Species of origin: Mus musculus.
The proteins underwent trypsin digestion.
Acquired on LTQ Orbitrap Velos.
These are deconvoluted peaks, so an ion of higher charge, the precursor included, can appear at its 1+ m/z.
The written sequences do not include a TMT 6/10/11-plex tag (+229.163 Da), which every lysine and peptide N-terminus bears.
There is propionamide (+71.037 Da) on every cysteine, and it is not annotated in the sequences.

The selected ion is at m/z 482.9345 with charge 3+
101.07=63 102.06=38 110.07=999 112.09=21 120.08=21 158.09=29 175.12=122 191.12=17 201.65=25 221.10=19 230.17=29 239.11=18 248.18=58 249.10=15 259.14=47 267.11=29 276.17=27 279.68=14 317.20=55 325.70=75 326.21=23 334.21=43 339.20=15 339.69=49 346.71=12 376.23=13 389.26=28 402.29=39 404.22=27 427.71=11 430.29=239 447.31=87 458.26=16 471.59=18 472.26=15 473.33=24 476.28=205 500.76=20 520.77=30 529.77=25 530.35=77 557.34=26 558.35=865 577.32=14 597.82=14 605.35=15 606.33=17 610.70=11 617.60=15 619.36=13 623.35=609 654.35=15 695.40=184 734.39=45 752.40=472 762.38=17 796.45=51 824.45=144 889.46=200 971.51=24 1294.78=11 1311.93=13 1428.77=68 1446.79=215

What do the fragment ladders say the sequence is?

The precursor, m/z 482.9345 with charge state 3+, has neutral mass 1445.782 Da.

y ladder (C-terminus first), start = water + proton (19.018):
y1 175.12: +156.10 = R
y2 276.17: +101.05 = T
y3 389.26: +113.09 = L/I
y4 476.28: +87.02 = S
y5 623.35: +147.07 = F
y6 752.40: +129.05 = E
y7 889.46: +137.06 = H
Beyond the last y ion, up to the whole peptide (MH+): 557.33 = an open gap

With a proton (1.007) as the starting point, the b ladder from the N-terminus reads:
b1 317.20: +316.19 = S with the terminal +229.16
b2 430.29: +113.09 = L/I
b3 558.35: +128.06 = Q
b4 695.40: +137.05 = H
b5 824.45: +129.05 = E
b6 971.51: +147.06 = F

Match: SIQHEFSLTR, calculated mass 1445.783 Da. These steps cannot tell L from I.

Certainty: 0.99
Peak annotations: 101.07 = imm Q, 102.06 = imm E, 110.07 = imm H, 112.09 = imm R-NH3, 120.08 = imm F, 158.09 = y1-NH3+, 175.12 = y1+, 230.17 = cleaved tag, 239.11 = HE-CO internal, 249.10 = HE-H2O internal, 259.14 = y2-NH3+, 267.11 = HE internal, 276.17 = y2+, 317.20 = b1+, 339.20 = b4-H2O++, 339.69 = b4-NH3++, 389.26 = y3+, 402.29 = a2+, 404.22 = b5-NH3++, 430.29 = b2+, 476.28 = y4+, 520.77 = b7-H2O++, 530.35 = a3+, 558.35 = b3+, 577.32 = b8-H2O++, 606.33 = y5-NH3+, 623.35 = y5+, 695.40 = b4+, 734.39 = y6-H2O+, 752.40 = y6+, 796.45 = a5+, 824.45 = b5+, 889.46 = y7+, 971.51 = b6+, 1446.79 = p+